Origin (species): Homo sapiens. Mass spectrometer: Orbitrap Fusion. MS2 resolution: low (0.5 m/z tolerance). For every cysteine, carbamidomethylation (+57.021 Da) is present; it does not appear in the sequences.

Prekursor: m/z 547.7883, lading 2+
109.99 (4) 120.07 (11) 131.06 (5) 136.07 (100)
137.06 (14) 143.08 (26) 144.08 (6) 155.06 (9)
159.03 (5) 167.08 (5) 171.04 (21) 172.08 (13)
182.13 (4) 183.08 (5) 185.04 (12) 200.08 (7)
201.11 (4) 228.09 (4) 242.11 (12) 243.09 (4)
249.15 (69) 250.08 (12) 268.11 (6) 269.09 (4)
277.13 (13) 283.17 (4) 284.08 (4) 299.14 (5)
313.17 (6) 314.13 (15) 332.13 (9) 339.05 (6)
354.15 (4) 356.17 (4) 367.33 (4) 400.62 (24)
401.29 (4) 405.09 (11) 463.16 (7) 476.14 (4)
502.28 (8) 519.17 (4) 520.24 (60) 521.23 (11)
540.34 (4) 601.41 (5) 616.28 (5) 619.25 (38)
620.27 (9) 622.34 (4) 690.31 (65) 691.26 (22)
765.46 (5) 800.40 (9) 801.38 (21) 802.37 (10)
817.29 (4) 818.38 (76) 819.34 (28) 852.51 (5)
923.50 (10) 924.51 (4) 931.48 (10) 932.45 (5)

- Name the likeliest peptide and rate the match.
  1. YLQAVGMFR[Label:13C(6)15N(4)] [99%]

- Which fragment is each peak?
  y1 = 185.04 | y2 = 332.13 | y3 = 463.16 | y4 = 520.24 | y5 = 619.25 | y6 = 690.31 | y7 = 818.38 | y8 = 931.48 | b2 = 277.13 | b3 = 405.09 | b4 = 476.14 | y1-18 = 167.08 | y2-18 = 314.13 | y7-18 = 800.40 | y7-17 = 801.38 | a2 = 249.15 | Imm-F = 120.07 | y4 13C = 521.23 | y5 13C = 620.27 | y6 13C = 691.26 | y7-17 13C = 802.37 | y7 13C = 819.34 | y8 13C = 932.45